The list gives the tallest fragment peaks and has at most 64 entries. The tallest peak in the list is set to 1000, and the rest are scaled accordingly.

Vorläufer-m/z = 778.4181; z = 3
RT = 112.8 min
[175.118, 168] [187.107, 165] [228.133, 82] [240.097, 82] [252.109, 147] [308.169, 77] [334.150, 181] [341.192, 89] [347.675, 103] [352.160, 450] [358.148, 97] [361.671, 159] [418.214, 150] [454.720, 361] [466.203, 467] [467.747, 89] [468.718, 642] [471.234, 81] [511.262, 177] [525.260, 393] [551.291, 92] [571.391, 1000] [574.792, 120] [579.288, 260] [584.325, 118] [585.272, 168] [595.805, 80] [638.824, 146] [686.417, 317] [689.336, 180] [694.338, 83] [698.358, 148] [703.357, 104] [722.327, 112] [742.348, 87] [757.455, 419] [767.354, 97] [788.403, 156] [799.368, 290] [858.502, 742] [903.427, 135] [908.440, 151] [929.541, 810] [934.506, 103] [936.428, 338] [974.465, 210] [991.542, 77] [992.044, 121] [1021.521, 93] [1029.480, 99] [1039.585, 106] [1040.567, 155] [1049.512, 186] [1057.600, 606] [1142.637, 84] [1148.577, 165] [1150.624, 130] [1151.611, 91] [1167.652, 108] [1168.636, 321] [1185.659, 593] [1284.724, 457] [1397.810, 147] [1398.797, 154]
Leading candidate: DVHNIYGHLVQQATADGLILR (confidence 99%)
Modified residues: none
Molecular formula: C103H165N31O31
Calculated mass: 2332.2288 Da
Share of listed intensity explained: 77%
Protein: Glucosidase II subunit alpha (MEDL_10364, A0A8S3QER1)
Location: 541-561
Order not fixed by the main ion series: D1-H3, G17-L20
Peak identities: [(175.118, "y_1"), (187.107, "a_2"), (228.133, "int NI"), (252.109, "int HN"), (308.169, "int GHL"), (334.150, "b_3-H2O"), (352.160, "b_3"), (358.148, "int YGH"), (466.203, "b_4"), (468.718, "b_8++"), (471.234, "int IYGH"), (525.260, "b_9++"), (551.291, "a_5"), (571.391, "y_5"), (574.792, "b_10++"), (579.288, "b_5"), (584.325, "y_11-H2O++"), (638.824, "b_11++"), (686.417, "y_6"), (694.338, "b_12-NH3++"), (742.348, "b_6"), (757.455, "y_7"), (799.368, "b_7"), (858.502, "y_8"), (908.440, "a_8"), (929.541, "y_9"), (936.428, "b_8"), (991.542, "y_18++"), (992.044, "y_18++ isotope"), (1021.521, "a_9"), (1039.585, "y_10-H2O"), (1040.567, "y_10-NH3"), (1049.512, "b_9"), (1057.600, "y_10"), (1148.577, "b_10"), (1167.652, "y_11-H2O"), (1168.636, "y_11-NH3"), (1185.659, "y_11"), (1284.724, "y_12"), (1397.810, "y_13")]

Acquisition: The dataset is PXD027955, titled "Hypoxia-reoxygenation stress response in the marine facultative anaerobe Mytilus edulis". The material is from Mytilus edulis. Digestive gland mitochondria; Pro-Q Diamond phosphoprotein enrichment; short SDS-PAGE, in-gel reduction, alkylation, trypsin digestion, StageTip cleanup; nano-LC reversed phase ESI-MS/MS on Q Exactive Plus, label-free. Sample details: material: digestive gland mitochondria; extract: phosphoprotein enrichment; treatment: hypoxia-reoxygenation (10 min anoxia, 15 min reoxygenation). The protease used was trypsin.